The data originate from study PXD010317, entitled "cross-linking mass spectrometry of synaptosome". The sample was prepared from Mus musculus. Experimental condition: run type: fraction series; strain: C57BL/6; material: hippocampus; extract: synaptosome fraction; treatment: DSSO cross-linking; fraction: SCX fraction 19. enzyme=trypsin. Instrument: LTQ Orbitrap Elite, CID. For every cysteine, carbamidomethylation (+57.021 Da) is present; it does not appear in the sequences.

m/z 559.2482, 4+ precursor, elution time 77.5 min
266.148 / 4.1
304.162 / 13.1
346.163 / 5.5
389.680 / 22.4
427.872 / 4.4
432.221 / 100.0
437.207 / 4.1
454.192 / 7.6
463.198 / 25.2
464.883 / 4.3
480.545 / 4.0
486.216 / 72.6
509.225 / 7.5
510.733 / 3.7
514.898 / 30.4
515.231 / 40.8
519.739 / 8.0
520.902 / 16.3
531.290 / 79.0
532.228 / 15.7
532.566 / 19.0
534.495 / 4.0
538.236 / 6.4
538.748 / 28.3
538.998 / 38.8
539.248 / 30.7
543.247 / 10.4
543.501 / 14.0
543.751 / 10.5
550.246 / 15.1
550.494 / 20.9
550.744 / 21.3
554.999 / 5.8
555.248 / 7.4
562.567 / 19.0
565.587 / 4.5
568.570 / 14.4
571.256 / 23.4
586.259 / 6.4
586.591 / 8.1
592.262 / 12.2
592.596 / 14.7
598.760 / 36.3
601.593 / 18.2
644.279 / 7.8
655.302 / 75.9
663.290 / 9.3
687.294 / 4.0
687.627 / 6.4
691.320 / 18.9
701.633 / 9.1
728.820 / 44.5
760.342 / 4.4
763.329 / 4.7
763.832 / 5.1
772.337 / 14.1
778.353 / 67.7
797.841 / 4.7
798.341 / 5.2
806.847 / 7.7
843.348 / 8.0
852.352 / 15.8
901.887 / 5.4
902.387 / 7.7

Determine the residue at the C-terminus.
R = arginine.

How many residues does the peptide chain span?
The peptide is 18 residues long.

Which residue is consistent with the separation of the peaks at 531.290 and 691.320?
The residue matching the gap of 160.030 is cysteine (C) with carbamidomethylation, residue mass 160.031.

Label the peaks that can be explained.
432.221,y3
531.290,y4
655.302,b11^2
486.216,b12^3
778.353,y6
728.820,b12^2
515.231,b13^3
598.760,b10^2
463.198,y7^2
389.680,y6^2
691.320,y5
601.593,b15^3
852.352,b14^2
568.570,b14^3
772.337,b13^2
543.501,precursor-CH4SO^4 iso1
304.162,y2
543.751,precursor-CH4SO^4 iso2
543.247,precursor-CH4SO^4
519.739,y8^2
843.348,b14-H2O^2
644.279,b16^3
902.387,b15^2 iso1
454.192,y7-H2O^2
555.248,precursor-NH3^4 iso1
687.627,b17^3 iso1
554.999,precursor-NH3^4
346.163,y5^2
901.887,b15^2
763.832,b13-H2O^2 iso1
763.329,b13-H2O^2
760.342,y6-H2O
437.207,b11^3
266.148,y4^2
687.294,b17^3
510.733,y8-H2O^2

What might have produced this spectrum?
IDDGHRLCNDLM[+15.9949]SCVQER 0.99

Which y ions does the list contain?
y2, y3, y4, y5, y6, y7 and y8.

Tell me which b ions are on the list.
b10, b11, b12, b13, b14, b15, b16 and b17.